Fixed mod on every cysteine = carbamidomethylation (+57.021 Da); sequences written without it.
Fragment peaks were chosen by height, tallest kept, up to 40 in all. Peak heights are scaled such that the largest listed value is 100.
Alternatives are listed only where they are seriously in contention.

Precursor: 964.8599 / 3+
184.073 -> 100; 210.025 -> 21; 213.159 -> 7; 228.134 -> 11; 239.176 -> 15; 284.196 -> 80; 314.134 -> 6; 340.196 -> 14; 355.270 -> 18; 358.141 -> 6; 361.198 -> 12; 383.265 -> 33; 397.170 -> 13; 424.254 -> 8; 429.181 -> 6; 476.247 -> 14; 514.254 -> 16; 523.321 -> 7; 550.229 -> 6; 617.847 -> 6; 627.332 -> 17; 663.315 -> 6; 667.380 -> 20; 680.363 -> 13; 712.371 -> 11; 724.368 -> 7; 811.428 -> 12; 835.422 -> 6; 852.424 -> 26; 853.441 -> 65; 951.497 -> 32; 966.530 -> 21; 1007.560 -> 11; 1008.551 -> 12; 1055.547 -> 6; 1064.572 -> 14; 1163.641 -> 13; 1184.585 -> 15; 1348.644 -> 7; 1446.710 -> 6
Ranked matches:
1) LAVVPEMAPVVQVLVYSMLPSETVIAH (90%)
Chemical formula: C133H218N30O37S2
Calculated mass: 2891.5541 Da
Cleavages seen: 9 of 26
Protein match: Alpha-2-macroglobulin (LOC106580921, A0A1S3NRT6)
Taxon: Salmo salar
Precursor neutral mass: 2891.558 Da
Cleavage: one end was not made by the enzyme
Order taken from the database: L1-V3, P5-A8, P9-V10, V11-L14, V15-Y16, S17-M18, P20-V24, I25-H27
Identified fragments:
184.073 -> 100 (none); 210.025 -> 21 (none); 213.159 -> 7 (none); 228.134 -> 11 (none); 239.176 -> 15 (none); 284.196 -> 80 (b3); 314.134 -> 6 (int. PSE); 340.196 -> 14 (y3); 355.270 -> 18 (a4); 358.141 -> 6 (int. PEM); 361.198 -> 12 (none); 383.265 -> 33 (b4); 397.170 -> 13 (none); 424.254 -> 8 (int. PVVQ); 429.181 -> 6 (int. PEMA); 476.247 -> 14 (none); 514.254 -> 16 (none); 523.321 -> 7 (int. PVVQV); 550.229 -> 6 (none); 617.847 -> 6 (none); 627.332 -> 17 (int. PSETVI); 663.315 -> 6 (none); 667.380 -> 20 (none); 680.363 -> 13 (none); 712.371 -> 11 (none); 724.368 -> 7 (none); 811.428 -> 12 (b8); 835.422 -> 6 (y8-H2O); 852.424 -> 26 (none); 853.441 -> 65 (y8); 951.497 -> 32 (none); 966.530 -> 21 (y9); 1007.560 -> 11 (b10); 1008.551 -> 12 (none); 1055.547 -> 6 (none); 1064.572 -> 14 (none); 1163.641 -> 13 (none); 1184.585 -> 15 (y11); 1348.644 -> 7 (none); 1446.710 -> 6 (y13)

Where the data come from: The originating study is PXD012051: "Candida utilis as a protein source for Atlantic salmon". This one is from Salmo salar. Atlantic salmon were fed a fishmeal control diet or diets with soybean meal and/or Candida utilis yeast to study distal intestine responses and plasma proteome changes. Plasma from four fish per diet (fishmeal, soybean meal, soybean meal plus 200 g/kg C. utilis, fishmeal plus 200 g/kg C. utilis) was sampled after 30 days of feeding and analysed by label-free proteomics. Experimental condition: material: blood plasma. The digestion used trypsin. Spectrometer: Q Exactive.